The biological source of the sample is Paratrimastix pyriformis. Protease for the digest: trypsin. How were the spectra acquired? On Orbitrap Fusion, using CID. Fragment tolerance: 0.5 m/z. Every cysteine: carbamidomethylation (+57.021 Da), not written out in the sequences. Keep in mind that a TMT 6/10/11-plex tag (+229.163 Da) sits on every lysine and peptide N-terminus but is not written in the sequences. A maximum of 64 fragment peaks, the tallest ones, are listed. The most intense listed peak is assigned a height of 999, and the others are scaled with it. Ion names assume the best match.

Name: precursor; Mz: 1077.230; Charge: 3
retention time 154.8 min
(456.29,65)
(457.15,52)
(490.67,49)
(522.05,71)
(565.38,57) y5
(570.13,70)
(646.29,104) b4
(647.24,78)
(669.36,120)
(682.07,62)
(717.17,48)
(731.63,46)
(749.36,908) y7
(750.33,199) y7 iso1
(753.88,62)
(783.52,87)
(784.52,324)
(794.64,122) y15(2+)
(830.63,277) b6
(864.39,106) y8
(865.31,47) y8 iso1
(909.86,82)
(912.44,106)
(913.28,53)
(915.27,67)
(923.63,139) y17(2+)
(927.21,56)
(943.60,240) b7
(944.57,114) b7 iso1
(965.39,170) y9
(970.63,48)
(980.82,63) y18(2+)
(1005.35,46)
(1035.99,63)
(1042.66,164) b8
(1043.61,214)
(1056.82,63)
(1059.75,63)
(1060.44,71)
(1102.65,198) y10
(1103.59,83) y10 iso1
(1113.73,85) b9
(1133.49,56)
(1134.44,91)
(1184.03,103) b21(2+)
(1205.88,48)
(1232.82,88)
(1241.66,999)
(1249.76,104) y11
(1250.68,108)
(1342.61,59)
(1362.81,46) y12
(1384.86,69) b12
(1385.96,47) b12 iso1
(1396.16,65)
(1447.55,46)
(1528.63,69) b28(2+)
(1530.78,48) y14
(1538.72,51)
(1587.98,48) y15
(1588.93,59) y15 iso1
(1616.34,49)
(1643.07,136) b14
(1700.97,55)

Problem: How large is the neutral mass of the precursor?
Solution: Using (m/z − 1.00728) × 3, the mass is 3228.668 Da.

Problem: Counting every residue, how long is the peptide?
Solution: Residue count: 29.

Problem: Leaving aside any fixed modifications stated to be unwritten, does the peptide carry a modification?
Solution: No, none.

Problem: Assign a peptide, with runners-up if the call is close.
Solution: PYGVALLVAGVDEEGPALFHTDPSGAYVR
Assignment confidence: confident

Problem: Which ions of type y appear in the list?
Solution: y5, y7, y8, y9, y10, y11, y12, y14, y15, y17 and y18.